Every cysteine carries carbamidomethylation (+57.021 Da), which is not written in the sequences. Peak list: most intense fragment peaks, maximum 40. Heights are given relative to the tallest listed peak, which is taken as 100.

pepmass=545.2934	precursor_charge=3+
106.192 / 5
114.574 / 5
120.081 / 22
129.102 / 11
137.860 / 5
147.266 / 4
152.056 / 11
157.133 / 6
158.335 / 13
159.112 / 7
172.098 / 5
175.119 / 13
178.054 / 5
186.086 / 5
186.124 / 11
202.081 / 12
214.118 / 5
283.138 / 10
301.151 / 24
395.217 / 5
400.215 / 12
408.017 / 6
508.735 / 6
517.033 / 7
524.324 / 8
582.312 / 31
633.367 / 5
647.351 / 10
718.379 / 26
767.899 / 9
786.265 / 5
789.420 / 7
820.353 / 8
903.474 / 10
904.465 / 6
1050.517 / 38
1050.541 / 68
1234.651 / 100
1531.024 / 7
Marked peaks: {"y1 +R": 175.119, "y6": 647.351, "y7 +A": 718.379, "y8 +A": 789.420, "y8++": 395.217, "y9 +N": 903.474, "y10 +F": 1050.541, "y11++ +I": 582.312, "y12 +A": 1234.651, "y15++ +SNV": 767.899, "b3 +VSN": 301.151, "b4 +V": 400.215, "b3-H2O": 283.138, "a2": 159.112, "internal NA": 186.086, "internal GK": 186.124, "internal SN": 202.081, "internal NV": 214.118, "imm(F)": 120.081}
Peptide call: VSNVAIFNAATGKADR (99%)
PTMs: none
Chemical formula: C70H116N22O23
Monoisotopic mass: 1632.8584 Da
Protein match: Large ribosomal subunit protein uL24 (rplX, P60625)
Protein positions: 67-82
Neutral mass: 1632.858 Da
Cleavage: one end was not made by the enzyme
Stretches of unproven order: S2-N3, T11-D15

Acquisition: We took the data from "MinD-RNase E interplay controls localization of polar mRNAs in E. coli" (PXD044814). Species of origin: Escherichia coli. Sample details: strain: chi1488 (minicell-producing); material: minicells (cell poles); extract: anti-GFP pull-down of MS2-GFP-bound RNA, on-bead tryptic digest. The proteins had been digested by trypsin. Acquisition instrument: Q Exactive Plus. Fragment m/z values are singly charged equivalents where a charge could be assigned, and as recorded otherwise.